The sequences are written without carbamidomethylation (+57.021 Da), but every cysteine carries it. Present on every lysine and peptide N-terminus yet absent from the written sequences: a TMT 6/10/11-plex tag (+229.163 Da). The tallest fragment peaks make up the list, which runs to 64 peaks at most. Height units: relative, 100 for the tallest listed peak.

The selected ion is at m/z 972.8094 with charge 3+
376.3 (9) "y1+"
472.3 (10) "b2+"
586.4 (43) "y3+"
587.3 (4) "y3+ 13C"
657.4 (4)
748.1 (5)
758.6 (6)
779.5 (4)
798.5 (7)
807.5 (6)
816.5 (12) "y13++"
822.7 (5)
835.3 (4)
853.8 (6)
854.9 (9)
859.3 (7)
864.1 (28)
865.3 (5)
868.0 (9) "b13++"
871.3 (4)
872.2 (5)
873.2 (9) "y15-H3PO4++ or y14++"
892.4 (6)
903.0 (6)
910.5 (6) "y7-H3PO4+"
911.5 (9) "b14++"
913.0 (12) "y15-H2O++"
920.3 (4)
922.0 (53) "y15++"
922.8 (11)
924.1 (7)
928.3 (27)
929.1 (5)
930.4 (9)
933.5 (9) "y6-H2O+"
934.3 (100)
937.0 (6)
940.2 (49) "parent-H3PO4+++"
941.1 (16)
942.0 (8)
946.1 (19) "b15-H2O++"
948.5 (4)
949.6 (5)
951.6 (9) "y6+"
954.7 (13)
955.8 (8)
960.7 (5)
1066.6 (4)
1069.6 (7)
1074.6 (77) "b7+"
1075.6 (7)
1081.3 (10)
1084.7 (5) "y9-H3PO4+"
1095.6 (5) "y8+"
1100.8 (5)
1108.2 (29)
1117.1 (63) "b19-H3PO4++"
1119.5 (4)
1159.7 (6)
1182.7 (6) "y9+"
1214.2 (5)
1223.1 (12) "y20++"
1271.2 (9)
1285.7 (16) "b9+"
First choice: EIPFNEDPNPNTHSSGPST[Phospho]PLK 0.70; alternatively EIPFNEDPNPNTHSSGPS[Phospho]TPLK 0.25
Too few site-determining ions to place the modification firmly.
Precursor neutral mass: 2915.406 Da

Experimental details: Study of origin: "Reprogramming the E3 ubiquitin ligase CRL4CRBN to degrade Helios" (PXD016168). The origin of the sample is Homo sapiens. Sample details: run type: fraction series; strain: Jurkat; material: cells; health: T-cell acute lymphoblastic leukemia cell line; time: 4 hours; tmt channels: vehicle (DMSO) x3, ALV1 1 µM, ALV2 1 µM; fraction: 22. Proteolytic enzyme: trypsin. The instrument was Orbitrap Fusion Lumos, and the fragmentation method was CID. Fragment masses are of low resolution, good to about 0.5 m/z.